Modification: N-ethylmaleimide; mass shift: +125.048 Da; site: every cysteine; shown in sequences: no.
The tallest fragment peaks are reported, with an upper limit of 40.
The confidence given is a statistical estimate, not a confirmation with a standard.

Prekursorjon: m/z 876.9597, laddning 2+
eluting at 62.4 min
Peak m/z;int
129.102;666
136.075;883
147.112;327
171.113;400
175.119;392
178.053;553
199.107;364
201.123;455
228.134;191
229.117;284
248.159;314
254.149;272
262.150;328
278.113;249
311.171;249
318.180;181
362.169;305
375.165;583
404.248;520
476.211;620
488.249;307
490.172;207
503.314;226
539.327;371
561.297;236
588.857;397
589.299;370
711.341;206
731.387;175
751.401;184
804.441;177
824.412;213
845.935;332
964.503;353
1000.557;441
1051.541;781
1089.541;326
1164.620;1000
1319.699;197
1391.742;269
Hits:
- TPYNILSSPNYVGVTK: confident, 99%
Modified residues: none; Formula: C80H125N19O25; Theoretical neutral mass: 1751.9094 Da; Error: -2.6 ppm; Explained intensity: 63%; Neutral mass: 1751.905 Da
Assigned peaks: y1+ (147.112), y2+ (248.159), y4+ (404.248), y5+ (503.314), y9+ (964.503), y10+ (1051.541), y11+ (1164.620), y13+ (1391.742), b2+ (199.107), b3+ (362.169), b4+ (476.211), b5+ (589.299), y1-H2O+ (129.102), a2+ (171.113), a5+ (561.297), int(LS) (201.123), int(NI) (228.134), int(YN) (278.113), int(PYN) (375.165), int(PYNI) (488.249), immonium Y (136.075)

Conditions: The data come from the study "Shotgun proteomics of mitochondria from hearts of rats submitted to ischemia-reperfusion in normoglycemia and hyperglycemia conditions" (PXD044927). The sample comes from Rattus norvegicus. Sample conditions: material: cardiac mitochondria; treatment: ex vivo ischemia-reperfusion; medium: hyperglycemic Krebs-Henseleit buffer. The protease here was trypsin. Spectra from Q Exactive HF.